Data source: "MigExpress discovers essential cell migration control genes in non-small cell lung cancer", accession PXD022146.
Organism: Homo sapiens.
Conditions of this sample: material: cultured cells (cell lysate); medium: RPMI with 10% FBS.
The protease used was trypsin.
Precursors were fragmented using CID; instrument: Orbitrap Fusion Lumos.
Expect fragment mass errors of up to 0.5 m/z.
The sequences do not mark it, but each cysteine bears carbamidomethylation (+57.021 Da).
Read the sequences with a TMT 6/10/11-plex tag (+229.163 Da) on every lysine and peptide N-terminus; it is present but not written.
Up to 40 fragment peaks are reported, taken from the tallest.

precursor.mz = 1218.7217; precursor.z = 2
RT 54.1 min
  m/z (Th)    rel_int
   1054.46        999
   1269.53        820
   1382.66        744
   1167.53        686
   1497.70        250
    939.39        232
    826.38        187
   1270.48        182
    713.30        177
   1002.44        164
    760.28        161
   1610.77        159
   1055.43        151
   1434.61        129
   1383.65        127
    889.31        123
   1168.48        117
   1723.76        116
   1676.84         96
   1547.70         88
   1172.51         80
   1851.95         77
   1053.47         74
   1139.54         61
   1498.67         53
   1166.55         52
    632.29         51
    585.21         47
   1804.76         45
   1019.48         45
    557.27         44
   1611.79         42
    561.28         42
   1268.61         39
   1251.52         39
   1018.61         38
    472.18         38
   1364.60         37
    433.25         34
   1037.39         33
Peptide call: GANIQLLDLPGIIEGAAQGK
Reliability: near certain
Alternative assignments: none
Mods: only the fixed ones
Elemental formula: C103[13C]8H188N26[15N]2O32
Calculated mass: 2435.4154 Da
Intensity explained: 96%
Source protein: Developmentally-regulated GTP-binding protein 2 (DRG2, P55039)
Location: 108-127
Observed mass: 2435.429 Da
Peak identities: 1054.46 is b8 | 1269.53 is y11 | 1382.66 is y12 | 1167.53 is b9 | 1497.70 is y13 | 939.39 is b7 | 826.38 is b6 | 1270.48 is y11 iso1 | 713.30 is b5 | 1002.44 is y8 | 760.28 is y6 | 1610.77 is y14 | 1055.43 is b8 iso1 | 1434.61 is b12 | 1383.65 is y12 iso1 | 889.31 is y7 | 1168.48 is b9 iso1 | 1723.76 is y15 | 1676.84 is b14 | 1547.70 is b13 | 1172.51 is y10 | 1851.95 is y16 | 1139.54 is a9 | 1498.67 is y13 iso1 | 632.29 is y4 | 585.21 is b4 | 1804.76 is b16 | 557.27 is a4 | 1611.79 is y14 iso1 | 561.28 is y3 | 1251.52 is y11-H2O | 472.18 is b3 | 1364.60 is y12-H2O | 433.25 is y2 | 1037.39 is b8-NH3